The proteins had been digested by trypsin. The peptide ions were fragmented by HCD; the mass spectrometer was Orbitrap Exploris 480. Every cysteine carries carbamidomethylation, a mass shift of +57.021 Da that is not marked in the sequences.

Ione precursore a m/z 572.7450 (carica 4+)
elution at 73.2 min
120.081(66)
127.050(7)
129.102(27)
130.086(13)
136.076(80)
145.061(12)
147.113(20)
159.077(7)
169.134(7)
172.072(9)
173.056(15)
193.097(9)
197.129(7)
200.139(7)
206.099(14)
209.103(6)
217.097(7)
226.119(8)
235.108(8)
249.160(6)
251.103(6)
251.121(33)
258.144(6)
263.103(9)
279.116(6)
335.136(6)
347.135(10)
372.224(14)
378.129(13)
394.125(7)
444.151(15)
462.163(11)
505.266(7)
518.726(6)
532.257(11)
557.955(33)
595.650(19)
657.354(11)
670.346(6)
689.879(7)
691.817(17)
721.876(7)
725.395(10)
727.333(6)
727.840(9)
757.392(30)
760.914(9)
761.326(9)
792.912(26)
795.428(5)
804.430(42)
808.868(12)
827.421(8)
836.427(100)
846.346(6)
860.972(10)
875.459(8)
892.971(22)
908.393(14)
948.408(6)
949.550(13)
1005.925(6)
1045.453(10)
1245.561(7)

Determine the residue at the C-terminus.
K = lysine.

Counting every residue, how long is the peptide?
A total of 18 residues.

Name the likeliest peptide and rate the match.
{"MFDDYYAHSLHFNDCPQK": "very strong, 99%"}

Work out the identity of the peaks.
y1 = 147.113 | y3 = 372.224 | y4 = 532.257 | y6 = 761.326 | y7 = 908.393 | y8 = 1045.453 | y10 = 1245.561 | y11^2+ = 691.817 | y12^2+ = 727.333 | y13^2+ = 808.868 | b2 = 279.116 | y1-H2O = 129.102 | y1-NH3 = 130.086 | y2-NH3 = 258.144 | a2 = 251.121 | internal-FDD = 378.129 | internal-DDY = 394.125 | immonium F = 120.081 | immonium Y = 136.076 | y12^2+ isotope = 727.840

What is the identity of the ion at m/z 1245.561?
The identity of the m/z 1245.561 peak is y10: the last 10 residues (SLHFNDCPQK), charge 1+.

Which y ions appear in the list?
y1, y3, y4, y6, y7, y8, y10, y11, y12 and y13.

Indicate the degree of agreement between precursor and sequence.
Compared with the calculated m/z (572.7438), the error amounts to +2.0 ppm.